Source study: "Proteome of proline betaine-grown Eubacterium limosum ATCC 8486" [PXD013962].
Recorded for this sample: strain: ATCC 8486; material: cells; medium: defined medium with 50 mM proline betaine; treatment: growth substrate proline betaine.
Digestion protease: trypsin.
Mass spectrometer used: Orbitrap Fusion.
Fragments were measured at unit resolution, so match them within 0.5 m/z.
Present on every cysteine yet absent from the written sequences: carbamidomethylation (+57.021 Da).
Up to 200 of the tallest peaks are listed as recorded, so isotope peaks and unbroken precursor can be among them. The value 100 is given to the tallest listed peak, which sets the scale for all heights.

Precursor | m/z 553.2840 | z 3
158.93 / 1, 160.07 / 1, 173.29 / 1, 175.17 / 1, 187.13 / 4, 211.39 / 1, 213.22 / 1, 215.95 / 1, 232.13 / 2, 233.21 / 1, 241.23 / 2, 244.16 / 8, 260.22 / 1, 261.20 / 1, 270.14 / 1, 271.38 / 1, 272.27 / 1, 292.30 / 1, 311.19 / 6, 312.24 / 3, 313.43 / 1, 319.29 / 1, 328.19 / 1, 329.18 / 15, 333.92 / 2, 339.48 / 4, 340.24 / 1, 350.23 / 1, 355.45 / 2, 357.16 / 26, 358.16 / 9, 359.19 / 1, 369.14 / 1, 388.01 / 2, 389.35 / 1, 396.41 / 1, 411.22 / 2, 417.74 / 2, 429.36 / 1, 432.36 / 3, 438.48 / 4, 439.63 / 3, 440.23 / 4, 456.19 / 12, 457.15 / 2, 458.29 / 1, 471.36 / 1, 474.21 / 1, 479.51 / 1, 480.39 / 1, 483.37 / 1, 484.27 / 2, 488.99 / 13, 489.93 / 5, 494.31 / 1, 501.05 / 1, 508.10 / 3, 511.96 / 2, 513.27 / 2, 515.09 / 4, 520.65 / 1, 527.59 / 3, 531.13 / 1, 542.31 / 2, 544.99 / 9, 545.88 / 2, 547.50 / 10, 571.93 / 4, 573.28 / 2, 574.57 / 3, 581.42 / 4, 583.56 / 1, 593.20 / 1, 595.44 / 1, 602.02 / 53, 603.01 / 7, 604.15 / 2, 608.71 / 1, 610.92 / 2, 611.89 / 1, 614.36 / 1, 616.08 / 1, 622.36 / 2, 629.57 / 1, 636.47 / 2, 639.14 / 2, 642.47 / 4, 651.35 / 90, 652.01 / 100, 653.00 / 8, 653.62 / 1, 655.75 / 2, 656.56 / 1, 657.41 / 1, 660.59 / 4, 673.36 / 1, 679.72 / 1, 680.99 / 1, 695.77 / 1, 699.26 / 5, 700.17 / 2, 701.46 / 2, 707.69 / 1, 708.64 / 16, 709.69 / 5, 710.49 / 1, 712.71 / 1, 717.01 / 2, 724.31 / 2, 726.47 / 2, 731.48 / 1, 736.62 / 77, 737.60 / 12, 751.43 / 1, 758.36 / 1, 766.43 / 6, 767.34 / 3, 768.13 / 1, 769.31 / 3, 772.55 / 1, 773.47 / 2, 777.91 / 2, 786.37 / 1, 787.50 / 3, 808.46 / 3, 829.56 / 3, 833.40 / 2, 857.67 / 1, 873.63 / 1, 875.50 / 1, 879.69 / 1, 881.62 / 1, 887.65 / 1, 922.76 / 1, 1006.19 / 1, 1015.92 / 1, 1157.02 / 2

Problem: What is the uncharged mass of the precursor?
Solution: 1656.830 Da, from (m/z − 1.00728) × 3.

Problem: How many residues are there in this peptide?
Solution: Number of residues: 17.

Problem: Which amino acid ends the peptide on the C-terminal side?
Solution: K, that is, lysine.

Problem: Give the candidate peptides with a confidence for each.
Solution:
- DAGIVGMGGATFPTHVK (99%)

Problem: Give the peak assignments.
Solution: 484.27 = y4; 581.42 = y5 +P; 573.28 = y11++; 602.02 = y12++ +G; 651.35 = y13++ +V; 736.62 = y15++ +GI; 187.13 = b2 +DA; 244.16 = b3 +G; 357.16 = b4 +I; 456.19 = b5 +V; 701.46 = b8 +GMG; 329.18 = a4; 547.50 = precursor-H2O+++; 358.16 = b4 isotope; 457.15 = b5 isotope

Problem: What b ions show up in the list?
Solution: b2, b3, b4, b5 and b8.

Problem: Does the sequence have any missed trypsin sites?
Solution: None were missed.

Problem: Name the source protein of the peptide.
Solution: Ion-translocating oxidoreductase complex subunit C (rnfC, A0AAC9QXY9), residues 135 to 151; it is shared, with other genes numbering 1.

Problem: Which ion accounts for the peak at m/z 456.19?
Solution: Ion: b5. m/z: 456.19. Corresponds to the first 5 residues (DAGIV), charge 1+.